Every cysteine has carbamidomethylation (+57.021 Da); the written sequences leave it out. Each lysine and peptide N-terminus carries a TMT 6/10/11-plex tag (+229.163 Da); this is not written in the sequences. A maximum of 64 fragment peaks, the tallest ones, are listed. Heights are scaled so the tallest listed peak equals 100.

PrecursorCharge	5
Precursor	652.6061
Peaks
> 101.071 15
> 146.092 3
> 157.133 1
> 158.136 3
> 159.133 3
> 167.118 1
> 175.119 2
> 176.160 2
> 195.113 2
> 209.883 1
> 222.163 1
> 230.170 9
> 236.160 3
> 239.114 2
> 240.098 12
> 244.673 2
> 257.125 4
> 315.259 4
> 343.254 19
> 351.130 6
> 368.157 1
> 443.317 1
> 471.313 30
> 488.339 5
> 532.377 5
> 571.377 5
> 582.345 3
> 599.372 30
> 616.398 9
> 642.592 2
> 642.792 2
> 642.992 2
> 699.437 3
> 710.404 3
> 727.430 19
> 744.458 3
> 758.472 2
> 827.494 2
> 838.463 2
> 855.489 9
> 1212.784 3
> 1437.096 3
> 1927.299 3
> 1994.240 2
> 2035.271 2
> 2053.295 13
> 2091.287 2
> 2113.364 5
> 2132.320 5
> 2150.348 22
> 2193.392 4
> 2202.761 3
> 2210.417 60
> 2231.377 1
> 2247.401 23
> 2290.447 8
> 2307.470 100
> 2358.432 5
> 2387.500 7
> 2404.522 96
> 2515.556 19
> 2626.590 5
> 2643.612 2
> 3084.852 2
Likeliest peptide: IQQQQPPPGEKKPKPEKR [99%]
Modifications: only the fixed ones; Bonds covered: 13 of 17; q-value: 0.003; Protein's organism: Homo sapiens; Observed mass: 3257.994 Da
Peaks accounted for: 175.12 (y1+); 532.38 (y2+); 758.47 (y4+); 1212.78 (y6+); 1927.30 (y8+); 2113.36 (y10+); 2210.42 (y11+); 2307.47 (y12+); 2404.52 (y13+); 343.25 (b1+); 471.31 (b2+); 599.37 (b3+); 727.43 (b4+); 855.49 (b5+); 2193.39 (y11-NH3+); 2290.45 (y12-NH3+); 2387.50 (y13-NH3+); 2515.56 (y14-NH3+); 2643.61 (y15-NH3+); 582.35 (b3-NH3+); 710.40 (b4-NH3+); 838.46 (b5-NH3+); 315.26 (a1+); 443.32 (a2+); 571.38 (a3+); 699.44 (a4+); 827.49 (a5+); 167.12 (internal-PP-CO); 195.11 (internal-PP); 257.13 (internal-QQ); 101.07 (imm Q); 230.17 (tag ion)

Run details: The sample was sourced from Homo sapiens. Experimental condition: strain: SPC2 induced pluripotent stem cell line; material: iPSC-derived alveolar epithelial type 2 cells; time: day 113 of differentiation; medium: CK+DCI medium, 3D Matrigel alveolospheres. The digesting enzyme was trypsin. The instrument used was Q Exactive HF-X. The software merged each recognised isotope cluster into one peak at charge 1.